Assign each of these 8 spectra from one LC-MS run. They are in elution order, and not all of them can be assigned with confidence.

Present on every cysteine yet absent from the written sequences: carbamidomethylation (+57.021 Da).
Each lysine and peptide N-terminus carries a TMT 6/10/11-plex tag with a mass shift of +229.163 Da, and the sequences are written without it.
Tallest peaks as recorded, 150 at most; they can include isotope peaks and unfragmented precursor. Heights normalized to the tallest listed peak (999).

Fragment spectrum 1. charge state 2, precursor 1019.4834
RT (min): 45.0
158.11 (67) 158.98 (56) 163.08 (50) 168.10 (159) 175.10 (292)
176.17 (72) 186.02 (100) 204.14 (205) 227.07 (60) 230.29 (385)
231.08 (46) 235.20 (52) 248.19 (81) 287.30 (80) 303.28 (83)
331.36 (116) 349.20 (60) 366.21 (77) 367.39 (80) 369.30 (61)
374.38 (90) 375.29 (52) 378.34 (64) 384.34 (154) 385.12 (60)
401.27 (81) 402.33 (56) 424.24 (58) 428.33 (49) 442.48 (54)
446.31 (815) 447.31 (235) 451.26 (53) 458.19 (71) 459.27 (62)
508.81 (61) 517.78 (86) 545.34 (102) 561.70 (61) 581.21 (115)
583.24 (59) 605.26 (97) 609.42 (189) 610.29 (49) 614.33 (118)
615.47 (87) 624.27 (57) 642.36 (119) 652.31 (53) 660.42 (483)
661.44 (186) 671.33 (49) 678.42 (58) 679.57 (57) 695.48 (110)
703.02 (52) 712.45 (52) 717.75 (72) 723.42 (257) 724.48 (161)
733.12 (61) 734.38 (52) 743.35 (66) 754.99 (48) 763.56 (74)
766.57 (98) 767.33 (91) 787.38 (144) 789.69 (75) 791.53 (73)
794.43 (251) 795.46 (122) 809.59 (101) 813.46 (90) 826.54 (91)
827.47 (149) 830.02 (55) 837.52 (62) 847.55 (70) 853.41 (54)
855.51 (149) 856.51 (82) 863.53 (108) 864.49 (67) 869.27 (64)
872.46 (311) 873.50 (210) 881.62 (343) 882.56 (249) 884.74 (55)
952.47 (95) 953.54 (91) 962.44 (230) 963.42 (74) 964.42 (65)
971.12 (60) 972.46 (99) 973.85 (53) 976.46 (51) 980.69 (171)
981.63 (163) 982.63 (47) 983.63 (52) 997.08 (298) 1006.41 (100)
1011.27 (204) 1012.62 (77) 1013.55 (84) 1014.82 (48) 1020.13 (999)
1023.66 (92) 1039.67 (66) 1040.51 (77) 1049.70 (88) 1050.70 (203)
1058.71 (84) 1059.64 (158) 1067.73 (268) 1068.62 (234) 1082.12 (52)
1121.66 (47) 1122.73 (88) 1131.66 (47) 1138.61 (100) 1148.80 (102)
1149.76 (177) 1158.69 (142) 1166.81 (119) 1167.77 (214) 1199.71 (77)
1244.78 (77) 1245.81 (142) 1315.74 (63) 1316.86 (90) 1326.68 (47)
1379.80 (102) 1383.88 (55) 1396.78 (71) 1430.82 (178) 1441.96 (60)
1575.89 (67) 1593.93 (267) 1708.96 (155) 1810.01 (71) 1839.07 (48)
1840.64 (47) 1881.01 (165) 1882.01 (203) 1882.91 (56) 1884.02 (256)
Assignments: 175.10 [y1], 303.28 [a1], 331.36 [b1], 401.27 [y3], 428.33 [b2-H2O], 446.31 [b2], 447.31 [b2 iso1], 458.19 [y4], 545.34 [y5], 609.42 [b3], 610.29 [b3 iso1], 642.36 [y6-H2O], 660.42 [y6], 661.44 [y6 iso1], 695.48 [a4], 723.42 [b4], 794.43 [b5], 795.46 [b5 iso1], 853.41 [a6], 863.53 [b6-H2O], 872.46 [y8], 873.50 [y8 iso1], 881.62 [b6], 882.56 [b6 iso1], 952.47 [a7], 980.69 [b7], 1040.51 [y10-H2O], 1067.73 [b8], 1166.81 [b9], 1244.78 [y12], 1315.74 [y13]
Peptide call: TDYNASVSVPDS(fo)SGPER
Est. probability: 0.80
Next best: TDYNASVSVPDSS(fo)GPER (confidence 0.05)
Protein: Heterogeneous nuclear ribonucleoprotein K (HNRNPK, P61978) | Measured neutral mass: 2036.952 Da

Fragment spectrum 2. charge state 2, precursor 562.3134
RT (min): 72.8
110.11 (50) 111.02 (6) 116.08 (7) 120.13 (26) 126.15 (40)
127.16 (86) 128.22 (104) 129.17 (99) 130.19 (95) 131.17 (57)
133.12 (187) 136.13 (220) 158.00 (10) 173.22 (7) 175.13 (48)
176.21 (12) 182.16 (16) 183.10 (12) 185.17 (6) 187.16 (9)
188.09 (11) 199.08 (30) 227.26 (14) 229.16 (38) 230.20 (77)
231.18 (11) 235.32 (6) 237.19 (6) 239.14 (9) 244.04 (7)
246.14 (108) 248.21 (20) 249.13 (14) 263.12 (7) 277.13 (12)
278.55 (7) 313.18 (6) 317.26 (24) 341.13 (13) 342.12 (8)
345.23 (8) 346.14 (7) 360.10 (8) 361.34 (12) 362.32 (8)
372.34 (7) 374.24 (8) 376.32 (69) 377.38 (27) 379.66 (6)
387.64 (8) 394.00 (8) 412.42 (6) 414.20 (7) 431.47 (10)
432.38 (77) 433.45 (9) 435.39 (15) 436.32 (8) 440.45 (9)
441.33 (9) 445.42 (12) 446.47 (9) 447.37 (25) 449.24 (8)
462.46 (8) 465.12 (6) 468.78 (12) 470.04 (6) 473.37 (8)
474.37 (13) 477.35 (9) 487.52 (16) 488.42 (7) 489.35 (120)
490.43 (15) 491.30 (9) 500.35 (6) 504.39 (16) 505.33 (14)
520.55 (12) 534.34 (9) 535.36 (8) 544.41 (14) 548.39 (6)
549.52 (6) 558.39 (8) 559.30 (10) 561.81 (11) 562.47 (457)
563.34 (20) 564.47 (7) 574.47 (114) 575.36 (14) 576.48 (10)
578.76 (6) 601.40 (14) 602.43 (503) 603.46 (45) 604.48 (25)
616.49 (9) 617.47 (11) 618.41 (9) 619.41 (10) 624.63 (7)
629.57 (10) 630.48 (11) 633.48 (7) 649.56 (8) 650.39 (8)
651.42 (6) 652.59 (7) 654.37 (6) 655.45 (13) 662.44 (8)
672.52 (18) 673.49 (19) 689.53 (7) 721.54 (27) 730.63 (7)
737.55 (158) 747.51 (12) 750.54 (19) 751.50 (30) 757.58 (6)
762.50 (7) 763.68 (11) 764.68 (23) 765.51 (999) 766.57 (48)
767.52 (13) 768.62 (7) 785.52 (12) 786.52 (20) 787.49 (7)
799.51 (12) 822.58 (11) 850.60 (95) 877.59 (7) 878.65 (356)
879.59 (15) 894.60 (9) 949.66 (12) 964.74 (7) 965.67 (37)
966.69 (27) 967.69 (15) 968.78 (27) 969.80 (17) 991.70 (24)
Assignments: 133.12 [y1], 136.13 [imm. Y], 229.16 [y2-NH3], 246.14 [y2], 317.26 [b1], 432.38 [b2], 433.45 [b2 iso1], 489.35 [b3], 490.43 [b3 iso1], 574.47 [a4], 602.43 [b4], 603.46 [b4 iso1], 737.55 [a5], 765.51 [b5], 766.57 [b5 iso1], 850.60 [a6], 878.65 [b6], 879.59 [b6 iso1], 991.70 [b7]
Peptide call: SDGIYIIN
Est. probability: 0.99
Next best: -
Monoisotopic mass: 1122.6124 Da | Backbone bonds with an ion: 7 of 7 | Measured neutral mass: 1122.612 Da

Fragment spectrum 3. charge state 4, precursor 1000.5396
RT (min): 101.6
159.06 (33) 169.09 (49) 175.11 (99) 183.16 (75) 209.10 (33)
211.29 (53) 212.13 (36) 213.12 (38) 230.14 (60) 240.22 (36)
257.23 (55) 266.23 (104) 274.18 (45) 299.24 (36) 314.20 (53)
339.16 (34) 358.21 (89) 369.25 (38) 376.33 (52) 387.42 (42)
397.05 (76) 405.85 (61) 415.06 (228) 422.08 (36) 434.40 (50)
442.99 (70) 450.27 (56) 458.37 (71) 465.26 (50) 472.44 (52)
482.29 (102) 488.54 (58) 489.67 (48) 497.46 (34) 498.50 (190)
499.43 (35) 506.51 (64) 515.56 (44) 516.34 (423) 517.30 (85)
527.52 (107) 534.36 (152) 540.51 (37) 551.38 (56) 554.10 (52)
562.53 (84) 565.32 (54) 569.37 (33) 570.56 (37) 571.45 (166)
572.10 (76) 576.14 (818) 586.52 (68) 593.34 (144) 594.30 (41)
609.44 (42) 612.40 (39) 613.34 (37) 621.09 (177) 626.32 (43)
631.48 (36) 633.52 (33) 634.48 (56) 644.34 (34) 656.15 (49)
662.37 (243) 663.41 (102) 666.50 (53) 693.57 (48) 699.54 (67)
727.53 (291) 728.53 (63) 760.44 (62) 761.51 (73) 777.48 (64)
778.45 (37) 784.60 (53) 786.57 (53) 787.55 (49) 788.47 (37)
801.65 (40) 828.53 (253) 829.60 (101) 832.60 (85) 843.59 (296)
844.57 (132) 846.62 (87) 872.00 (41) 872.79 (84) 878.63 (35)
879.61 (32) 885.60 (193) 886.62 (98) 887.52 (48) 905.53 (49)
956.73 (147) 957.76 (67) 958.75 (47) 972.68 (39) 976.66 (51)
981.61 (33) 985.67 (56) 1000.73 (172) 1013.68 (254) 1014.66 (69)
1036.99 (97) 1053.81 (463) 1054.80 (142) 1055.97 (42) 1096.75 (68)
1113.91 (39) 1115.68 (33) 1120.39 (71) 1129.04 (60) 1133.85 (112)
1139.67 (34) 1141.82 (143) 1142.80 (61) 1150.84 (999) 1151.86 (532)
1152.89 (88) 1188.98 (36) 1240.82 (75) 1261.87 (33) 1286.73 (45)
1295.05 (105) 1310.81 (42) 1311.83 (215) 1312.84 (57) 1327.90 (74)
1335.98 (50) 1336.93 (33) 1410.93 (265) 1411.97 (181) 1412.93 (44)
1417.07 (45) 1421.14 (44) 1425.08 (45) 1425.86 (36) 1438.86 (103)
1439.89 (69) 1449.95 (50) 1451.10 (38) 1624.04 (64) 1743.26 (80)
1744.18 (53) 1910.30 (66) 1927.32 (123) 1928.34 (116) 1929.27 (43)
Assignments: 175.11 [y1], 358.21 [b1], 415.06 [b6 2+], 458.37 [y4], 516.34 [b3], 517.30 [b3 iso1], 527.52 [y10 2+], 571.45 [b9 2+], 576.14 [y11 2+], 586.52 [y5], 621.09 [b10 2+], 699.54 [y6], 727.53 [b5], 728.53 [b5 iso1], 786.57 [y7], 828.53 [b6], 829.60 [b6 iso1], 843.59 [y8], 844.57 [y8 iso1], 885.60 [b7], 886.62 [b7 iso1], 956.73 [y9], 957.76 [y9 iso1], 972.68 [b17 2+], 1013.68 [b8], 1014.66 [b8 iso1], 1036.99 [b18 2+], 1053.81 [y10], 1054.80 [y10 iso1], 1096.75 [y21 2+], 1133.85 [y11-NH3], 1141.82 [b9], 1142.80 [b9 iso1], 1150.84 [y11], 1151.86 [y11 iso1], 1188.98 [y23 2+], 1240.82 [b10], 1261.87 [y12-NH3], 1295.05 [y25 2+], 1311.83 [b11], 1312.84 [b11 iso1], 1410.93 [b12], 1411.97 [b12 iso1], 1449.95 [y14], 1451.10 [y14 iso1], 1743.26 [y17], 1744.18 [y17 iso1], 1927.32 [y19], 1928.34 [y19 iso1]
Peptide call: QGTPNTGQQVAVPDLAHQPSPPVNGQPPLGSLQALVR at M+1
Est. probability: 0.35
Next best: QGTPNTGQQVAVPDLAHQ(deam)PSPPVNGQPPLGSLQALVR (confidence 0.15); QGTPNTGQQVAVPDLAHQPSPPVN(deam)GQPPLGSLQALVR (confidence 0.05)
Measured neutral mass: 3998.129 Da (M+1 peak)

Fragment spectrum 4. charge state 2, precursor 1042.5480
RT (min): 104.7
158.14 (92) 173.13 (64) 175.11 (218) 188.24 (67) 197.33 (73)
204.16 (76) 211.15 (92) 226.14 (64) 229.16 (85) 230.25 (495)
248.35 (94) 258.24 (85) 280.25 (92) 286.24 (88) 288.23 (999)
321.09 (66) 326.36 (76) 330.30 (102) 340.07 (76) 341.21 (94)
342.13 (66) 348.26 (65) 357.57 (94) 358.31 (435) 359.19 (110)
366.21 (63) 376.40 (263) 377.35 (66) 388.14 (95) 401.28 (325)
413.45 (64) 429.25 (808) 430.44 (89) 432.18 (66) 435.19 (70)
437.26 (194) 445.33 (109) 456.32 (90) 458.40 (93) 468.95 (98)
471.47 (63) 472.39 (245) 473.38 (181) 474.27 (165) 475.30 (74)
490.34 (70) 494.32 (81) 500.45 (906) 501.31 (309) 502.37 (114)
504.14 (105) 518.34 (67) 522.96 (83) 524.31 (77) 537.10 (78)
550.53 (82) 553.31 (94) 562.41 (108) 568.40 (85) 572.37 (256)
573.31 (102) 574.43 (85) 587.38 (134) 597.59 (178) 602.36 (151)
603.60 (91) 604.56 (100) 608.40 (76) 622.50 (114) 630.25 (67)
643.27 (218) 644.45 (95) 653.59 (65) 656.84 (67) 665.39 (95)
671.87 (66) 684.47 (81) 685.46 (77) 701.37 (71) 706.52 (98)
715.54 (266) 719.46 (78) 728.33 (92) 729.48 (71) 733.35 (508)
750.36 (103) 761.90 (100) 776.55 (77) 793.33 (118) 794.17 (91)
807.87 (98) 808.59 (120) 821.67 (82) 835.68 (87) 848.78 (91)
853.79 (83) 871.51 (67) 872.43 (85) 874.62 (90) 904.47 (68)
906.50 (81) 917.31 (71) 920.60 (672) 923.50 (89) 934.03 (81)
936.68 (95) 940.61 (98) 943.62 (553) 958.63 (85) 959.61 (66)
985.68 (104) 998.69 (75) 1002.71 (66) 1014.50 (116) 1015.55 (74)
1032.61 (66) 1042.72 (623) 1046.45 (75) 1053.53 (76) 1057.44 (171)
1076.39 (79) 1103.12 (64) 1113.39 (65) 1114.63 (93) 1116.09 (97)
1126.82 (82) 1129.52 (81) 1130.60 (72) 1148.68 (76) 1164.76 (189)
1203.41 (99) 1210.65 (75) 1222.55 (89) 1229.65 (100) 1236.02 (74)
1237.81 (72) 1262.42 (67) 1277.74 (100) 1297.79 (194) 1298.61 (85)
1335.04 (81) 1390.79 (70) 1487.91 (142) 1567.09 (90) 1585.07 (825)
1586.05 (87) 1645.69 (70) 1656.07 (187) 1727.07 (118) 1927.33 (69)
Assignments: 158.14 [y1-NH3], 175.11 [y1], 288.23 [y2], 330.30 [a1], 358.31 [b1], 359.19 [b1 iso1], 401.28 [a2], 429.25 [b2], 430.44 [b2 iso1], 472.39 [a3], 500.45 [b3], 501.31 [b3 iso1], 518.34 [y8 2+], 597.59 [b4], 733.35 [y5-NH3], 750.36 [y5], 920.60 [y7], 936.68 [b7], 1032.61 [b8-NH3], 1148.68 [y9], 1164.76 [b9], 1277.74 [y10], 1335.04 [b11], 1390.79 [y11], 1487.91 [y12], 1585.07 [y13], 1586.05 [y13 iso1], 1656.07 [y14], 1727.07 [y15]
Peptide call: QAAPPIELDAVW(diox)EDIR
Est. probability: 0.85
Next best: -
Monoisotopic mass: 2083.0789 Da | Backbone bonds with an ion: 12 of 15 | Protein: Pre-mRNA-processing factor 40 homolog A (PRPF40A, O75400) | Measured neutral mass: 2083.081 Da

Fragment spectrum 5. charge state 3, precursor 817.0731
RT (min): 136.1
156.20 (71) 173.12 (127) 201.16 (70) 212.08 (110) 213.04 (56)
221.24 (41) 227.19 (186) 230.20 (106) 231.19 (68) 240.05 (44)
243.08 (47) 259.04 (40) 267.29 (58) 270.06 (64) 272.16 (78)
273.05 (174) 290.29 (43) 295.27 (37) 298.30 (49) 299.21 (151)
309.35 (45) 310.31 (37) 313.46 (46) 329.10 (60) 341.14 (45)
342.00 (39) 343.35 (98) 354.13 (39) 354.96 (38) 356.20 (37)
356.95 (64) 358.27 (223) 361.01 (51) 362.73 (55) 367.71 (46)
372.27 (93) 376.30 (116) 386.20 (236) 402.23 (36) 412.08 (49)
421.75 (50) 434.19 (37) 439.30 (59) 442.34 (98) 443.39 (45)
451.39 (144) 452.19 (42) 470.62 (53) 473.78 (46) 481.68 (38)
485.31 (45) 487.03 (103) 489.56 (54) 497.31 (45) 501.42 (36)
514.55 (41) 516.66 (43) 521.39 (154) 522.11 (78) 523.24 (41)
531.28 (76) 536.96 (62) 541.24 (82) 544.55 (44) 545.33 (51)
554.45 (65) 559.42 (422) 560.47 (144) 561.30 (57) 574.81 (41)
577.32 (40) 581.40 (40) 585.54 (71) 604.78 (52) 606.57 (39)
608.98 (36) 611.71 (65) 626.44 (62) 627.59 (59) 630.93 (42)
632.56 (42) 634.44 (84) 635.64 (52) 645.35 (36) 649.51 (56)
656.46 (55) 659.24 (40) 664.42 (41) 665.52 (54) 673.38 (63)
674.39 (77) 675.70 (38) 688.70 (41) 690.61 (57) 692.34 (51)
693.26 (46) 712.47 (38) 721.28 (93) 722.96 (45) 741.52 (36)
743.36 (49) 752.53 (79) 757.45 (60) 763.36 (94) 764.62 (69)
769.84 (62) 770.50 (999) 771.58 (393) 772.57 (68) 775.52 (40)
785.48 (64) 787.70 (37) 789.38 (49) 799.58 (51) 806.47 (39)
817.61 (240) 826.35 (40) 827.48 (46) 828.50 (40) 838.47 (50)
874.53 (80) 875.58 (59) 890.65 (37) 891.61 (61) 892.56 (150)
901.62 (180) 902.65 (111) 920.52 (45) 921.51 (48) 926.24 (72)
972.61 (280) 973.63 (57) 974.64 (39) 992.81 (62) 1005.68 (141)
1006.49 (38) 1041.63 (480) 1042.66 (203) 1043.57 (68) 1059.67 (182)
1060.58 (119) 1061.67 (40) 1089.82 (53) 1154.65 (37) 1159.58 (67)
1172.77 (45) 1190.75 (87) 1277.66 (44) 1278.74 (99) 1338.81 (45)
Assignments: 156.20 [y1], 227.19 [y2], 343.35 [b1], 358.27 [y3], 451.39 [b6 2+], 487.03 [b7 2+], 521.39 [y4], 559.42 [b3], 560.47 [b3 iso1], 634.44 [y5], 656.46 [b4], 752.53 [b5-H2O], 763.36 [y6], 770.50 [b5], 771.58 [b5 iso1], 874.53 [y7-H2O], 892.56 [y7], 901.62 [b6], 902.65 [b6 iso1], 972.61 [b7], 973.63 [b7 iso1], 1005.68 [y8], 1006.49 [y8 iso1], 1041.63 [b8-H2O], 1059.67 [b8], 1060.58 [b8 iso1], 1172.77 [b9], 1190.75 [y10], 1277.66 [y11]
Peptide call: LSEPNMASISGQLEELYMAH
Est. probability: 0.99
Next best: -
Monoisotopic mass: 2448.1868 Da | Backbone bonds with an ion: 17 of 19 | Protein: Nucleolar MIF4G domain-containing protein 1 (NOM1, Q5C9Z4) | Measured neutral mass: 2448.197 Da

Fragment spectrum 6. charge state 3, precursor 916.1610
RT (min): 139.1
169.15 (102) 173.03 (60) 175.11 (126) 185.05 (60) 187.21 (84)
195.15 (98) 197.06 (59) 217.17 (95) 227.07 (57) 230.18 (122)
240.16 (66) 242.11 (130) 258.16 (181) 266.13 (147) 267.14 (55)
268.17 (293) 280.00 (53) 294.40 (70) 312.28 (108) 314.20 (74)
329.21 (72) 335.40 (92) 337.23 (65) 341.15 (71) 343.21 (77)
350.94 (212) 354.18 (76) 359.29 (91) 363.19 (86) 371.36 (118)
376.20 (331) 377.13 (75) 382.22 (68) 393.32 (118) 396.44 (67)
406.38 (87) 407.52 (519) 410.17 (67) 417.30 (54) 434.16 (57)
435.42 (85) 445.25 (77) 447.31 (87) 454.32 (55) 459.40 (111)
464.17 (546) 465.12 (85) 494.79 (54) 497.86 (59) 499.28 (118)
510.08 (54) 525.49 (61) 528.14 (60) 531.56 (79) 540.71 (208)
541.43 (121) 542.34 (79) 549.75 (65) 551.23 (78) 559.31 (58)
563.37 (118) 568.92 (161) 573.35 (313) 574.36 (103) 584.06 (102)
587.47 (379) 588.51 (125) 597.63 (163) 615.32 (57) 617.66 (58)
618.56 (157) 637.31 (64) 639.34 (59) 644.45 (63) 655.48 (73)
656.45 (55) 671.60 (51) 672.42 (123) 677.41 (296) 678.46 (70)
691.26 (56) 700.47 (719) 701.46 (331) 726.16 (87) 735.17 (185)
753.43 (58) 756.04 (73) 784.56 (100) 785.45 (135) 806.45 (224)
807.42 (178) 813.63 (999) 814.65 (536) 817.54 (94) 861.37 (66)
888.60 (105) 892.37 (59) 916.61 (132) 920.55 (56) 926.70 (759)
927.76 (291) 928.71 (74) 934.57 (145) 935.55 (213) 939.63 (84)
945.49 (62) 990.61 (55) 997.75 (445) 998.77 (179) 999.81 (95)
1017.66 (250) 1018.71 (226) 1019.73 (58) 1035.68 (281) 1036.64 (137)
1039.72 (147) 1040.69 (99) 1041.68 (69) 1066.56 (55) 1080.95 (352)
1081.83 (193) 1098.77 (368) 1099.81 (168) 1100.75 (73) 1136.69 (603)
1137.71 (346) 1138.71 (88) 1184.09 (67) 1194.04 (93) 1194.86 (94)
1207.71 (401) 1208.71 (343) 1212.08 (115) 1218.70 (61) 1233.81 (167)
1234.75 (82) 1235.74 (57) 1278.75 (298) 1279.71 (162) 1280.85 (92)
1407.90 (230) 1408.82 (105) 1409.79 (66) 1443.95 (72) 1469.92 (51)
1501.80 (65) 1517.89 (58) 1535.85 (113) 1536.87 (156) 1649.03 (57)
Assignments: 175.11 [y1], 393.32 [y2], 407.52 [b5 2+], 447.31 [y3-NH3], 459.40 [b2], 464.17 [y3 or b6 2+], 563.37 [y4], 568.92 [y9 2+], 587.47 [b3], 588.51 [b3 iso1], 677.41 [y5], 678.46 [y5 iso1], 700.47 [b4], 701.46 [b4 iso1], 726.16 [b11-H2O 2+], 735.17 [b11 2+], 806.45 [y6], 813.63 [b5], 814.65 [b5 iso1], 926.70 [b6], 927.76 [b6 iso1], 934.57 [y7], 997.75 [b7], 998.77 [b7 iso1], 1035.68 [y8 or b17 2+], 1080.95 [y19 2+], 1098.77 [b8], 1099.81 [b8 iso1], 1136.69 [y9], 1137.71 [y9 iso1], 1194.86 [b9-NH3], 1207.71 [y10], 1278.75 [y11], 1279.71 [y11 iso1], 1407.90 [y12], 1408.82 [y12 iso1], 1535.85 [y13], 1649.03 [y14]
Peptide call: TQQLLLATLQEAATTQENVAW(diox)R
Est. probability: 0.90
Next best: -
Monoisotopic mass: 2745.4500 Da | Backbone bonds with an ion: 18 of 21 | Protein: Ubiquinol-cytochrome-c reductase complex assembly factor 3 (UQCC3, Q6UW78) | Measured neutral mass: 2745.461 Da

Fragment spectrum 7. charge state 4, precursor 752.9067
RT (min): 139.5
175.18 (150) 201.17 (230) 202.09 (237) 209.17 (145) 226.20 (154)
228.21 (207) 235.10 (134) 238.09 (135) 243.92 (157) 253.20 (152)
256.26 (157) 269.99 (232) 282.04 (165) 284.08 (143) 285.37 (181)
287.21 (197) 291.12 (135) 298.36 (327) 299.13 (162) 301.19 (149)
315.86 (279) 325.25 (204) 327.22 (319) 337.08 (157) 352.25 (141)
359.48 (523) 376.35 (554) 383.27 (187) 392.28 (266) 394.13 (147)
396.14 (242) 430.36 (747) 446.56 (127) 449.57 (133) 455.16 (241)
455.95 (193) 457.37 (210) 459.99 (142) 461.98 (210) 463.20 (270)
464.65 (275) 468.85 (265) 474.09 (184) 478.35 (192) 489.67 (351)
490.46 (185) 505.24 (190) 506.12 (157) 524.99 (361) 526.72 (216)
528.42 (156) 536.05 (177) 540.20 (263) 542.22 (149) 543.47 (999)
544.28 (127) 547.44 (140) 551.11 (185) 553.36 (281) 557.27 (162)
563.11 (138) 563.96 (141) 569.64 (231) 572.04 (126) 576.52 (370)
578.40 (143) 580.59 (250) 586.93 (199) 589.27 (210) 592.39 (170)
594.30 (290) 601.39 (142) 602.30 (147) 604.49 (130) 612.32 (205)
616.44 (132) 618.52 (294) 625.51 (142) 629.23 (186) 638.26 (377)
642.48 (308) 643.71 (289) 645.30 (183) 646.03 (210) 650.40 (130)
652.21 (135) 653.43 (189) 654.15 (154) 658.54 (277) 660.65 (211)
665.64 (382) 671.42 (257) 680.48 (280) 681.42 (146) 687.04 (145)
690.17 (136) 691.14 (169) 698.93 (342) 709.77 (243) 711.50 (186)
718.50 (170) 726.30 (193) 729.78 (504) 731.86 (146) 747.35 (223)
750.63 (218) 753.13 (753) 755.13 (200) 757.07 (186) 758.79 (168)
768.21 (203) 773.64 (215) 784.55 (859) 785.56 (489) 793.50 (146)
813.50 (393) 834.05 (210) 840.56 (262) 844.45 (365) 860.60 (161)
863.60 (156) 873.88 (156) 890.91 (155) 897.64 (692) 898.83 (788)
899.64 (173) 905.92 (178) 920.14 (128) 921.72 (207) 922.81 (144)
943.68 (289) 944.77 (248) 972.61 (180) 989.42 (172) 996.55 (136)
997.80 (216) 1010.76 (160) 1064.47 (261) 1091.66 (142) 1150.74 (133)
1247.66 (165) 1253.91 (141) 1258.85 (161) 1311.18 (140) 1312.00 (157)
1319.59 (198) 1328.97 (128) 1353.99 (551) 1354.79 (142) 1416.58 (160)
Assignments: 175.18 [y1], 359.48 [b1 or y3], 430.36 [y4 or b2], 543.47 [y5], 544.28 [y5 iso1], 625.51 [y6-NH3], 642.48 [y6], 653.43 [b5-H2O], 671.42 [b5], 711.50 [y7-H2O], 784.55 [b6], 785.56 [b6 iso1], 840.56 [y17 2+], 844.45 [y8], 897.64 [b7], 943.68 [y9], 1010.76 [b8], 1353.99 [y13]
Peptide call: EAPGSLLLCSAPSAAPEALVDSVIAPSR at M+1
Est. probability: 0.99
Next best: -
Monoisotopic mass: 3006.5899 Da | Backbone bonds with an ion: 11 of 27 | Protein: Alpha-ketoglutarate-dependent dioxygenase alkB homolog 4 (ALKBH4, Q9NXW9) | Measured neutral mass: 3007.598 Da (M+1 peak)

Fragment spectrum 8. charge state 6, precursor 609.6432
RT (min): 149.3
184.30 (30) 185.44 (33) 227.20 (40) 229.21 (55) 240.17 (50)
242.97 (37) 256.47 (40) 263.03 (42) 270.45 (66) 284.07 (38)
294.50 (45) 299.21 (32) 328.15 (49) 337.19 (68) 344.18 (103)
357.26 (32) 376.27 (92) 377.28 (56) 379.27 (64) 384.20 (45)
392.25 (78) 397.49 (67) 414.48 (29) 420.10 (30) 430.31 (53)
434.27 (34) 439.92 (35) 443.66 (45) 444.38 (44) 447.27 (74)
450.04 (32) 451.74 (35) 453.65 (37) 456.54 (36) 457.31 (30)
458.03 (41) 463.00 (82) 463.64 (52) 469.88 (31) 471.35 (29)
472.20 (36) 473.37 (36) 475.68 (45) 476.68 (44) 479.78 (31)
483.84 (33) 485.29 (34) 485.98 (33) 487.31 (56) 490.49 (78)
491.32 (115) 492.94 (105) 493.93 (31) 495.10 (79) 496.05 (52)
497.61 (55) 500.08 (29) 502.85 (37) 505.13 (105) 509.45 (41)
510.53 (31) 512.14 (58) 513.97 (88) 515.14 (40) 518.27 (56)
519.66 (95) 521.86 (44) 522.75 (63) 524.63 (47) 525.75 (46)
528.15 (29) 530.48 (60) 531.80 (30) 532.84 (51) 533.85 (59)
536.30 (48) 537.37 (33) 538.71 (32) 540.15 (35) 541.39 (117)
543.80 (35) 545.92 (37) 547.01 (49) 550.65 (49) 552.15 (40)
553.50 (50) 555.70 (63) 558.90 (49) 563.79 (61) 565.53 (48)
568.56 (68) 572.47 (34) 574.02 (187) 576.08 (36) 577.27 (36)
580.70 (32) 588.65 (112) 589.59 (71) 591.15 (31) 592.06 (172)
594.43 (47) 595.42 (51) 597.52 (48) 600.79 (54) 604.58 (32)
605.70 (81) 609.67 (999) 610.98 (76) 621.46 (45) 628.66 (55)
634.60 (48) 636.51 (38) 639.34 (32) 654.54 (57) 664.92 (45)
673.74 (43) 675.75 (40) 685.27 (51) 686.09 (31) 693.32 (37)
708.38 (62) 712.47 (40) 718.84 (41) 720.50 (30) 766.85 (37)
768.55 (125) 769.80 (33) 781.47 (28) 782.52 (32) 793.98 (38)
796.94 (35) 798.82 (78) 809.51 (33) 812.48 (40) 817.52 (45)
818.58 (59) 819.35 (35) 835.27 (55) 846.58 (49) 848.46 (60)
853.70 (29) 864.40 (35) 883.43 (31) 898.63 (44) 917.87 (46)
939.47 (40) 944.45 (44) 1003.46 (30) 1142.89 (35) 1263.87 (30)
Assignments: 344.18 [b1], 376.27 [y1], 491.32 [y2], 654.54 [b4], 817.52 [b5]
Peptide call: NPVNYFAEVEQIAFDPSNM(ox)PPGIEASPDK at M+2
Est. probability: 0.35
Next best: -
Measured neutral mass: 3651.816 Da (M+2 peak)

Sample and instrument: Material from Homo sapiens was analysed. Digestion was done with trypsin. Instrument used: Orbitrap Fusion. Fragmentation used: HCD. Fragment masses are of low resolution, good to about 0.5 m/z.